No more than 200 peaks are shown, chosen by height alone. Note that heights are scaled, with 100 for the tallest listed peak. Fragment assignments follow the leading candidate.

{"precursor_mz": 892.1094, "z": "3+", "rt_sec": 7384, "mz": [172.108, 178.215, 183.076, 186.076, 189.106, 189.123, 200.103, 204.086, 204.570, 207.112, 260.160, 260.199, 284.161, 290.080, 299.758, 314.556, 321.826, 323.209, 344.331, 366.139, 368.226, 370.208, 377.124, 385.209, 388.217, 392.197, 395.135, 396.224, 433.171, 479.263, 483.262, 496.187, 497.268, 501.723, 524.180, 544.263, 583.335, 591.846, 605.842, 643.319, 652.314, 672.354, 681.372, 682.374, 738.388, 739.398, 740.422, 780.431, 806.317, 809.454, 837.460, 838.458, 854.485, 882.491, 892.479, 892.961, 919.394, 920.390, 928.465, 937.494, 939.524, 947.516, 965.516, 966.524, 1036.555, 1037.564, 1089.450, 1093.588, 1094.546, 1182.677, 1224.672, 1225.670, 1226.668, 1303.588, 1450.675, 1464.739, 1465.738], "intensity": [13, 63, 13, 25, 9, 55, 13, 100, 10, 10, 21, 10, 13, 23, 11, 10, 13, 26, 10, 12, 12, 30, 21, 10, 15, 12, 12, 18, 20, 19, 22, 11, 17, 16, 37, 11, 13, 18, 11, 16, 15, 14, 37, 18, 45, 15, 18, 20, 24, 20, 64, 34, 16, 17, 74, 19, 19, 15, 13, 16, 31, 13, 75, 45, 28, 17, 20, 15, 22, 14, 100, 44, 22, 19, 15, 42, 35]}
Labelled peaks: 189.123 (y2 +GL); 260.160 (y3 +A); 388.217 (y4 +Q); 1224.672 (y13); 395.135 (b3 +FSC(cam)); 524.180 (b4 +E); 806.317 (b8); 919.394 (b9 +L); 370.208 (y4-H2O); 377.124 (b3-H2O); 1303.588 (b13-H2O); 207.112 (a2); 496.187 (a4); 323.209 (internal-PPK); 396.224 (internal-PAGGL); 497.268 (internal-PAGGLT); 920.390 (b9+i); 1225.670 (y13+i); 1226.668 (y13+2i)
Candidates, best first:
1) FSC(cam)EPAGGLTSLTEPPKGPGFGVQAGL - 90%
Mass error: -1.7 ppm
Cleavages seen: 8 of 26
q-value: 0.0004
Precursor neutral mass: 2673.306 Da
Residues whose order the peaks leave open: F1-C3, P5-G8, T10-E14, P15-V23, G26-L27

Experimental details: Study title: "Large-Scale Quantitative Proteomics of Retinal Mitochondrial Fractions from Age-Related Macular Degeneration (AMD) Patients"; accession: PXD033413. Sample origin: Homo sapiens. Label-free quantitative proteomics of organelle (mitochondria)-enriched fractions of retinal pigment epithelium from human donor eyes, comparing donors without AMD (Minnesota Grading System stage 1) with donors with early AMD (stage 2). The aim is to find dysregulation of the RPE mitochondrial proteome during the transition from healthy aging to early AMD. Conditions of this sample: material: retinal pigment epithelium, organelle-enriched fraction; clinical group: no AMD (Minnesota Grading System stage 1). Proteins were digested with trypsin. The mass spectrometer used for acquisition was Orbitrap Fusion Lumos.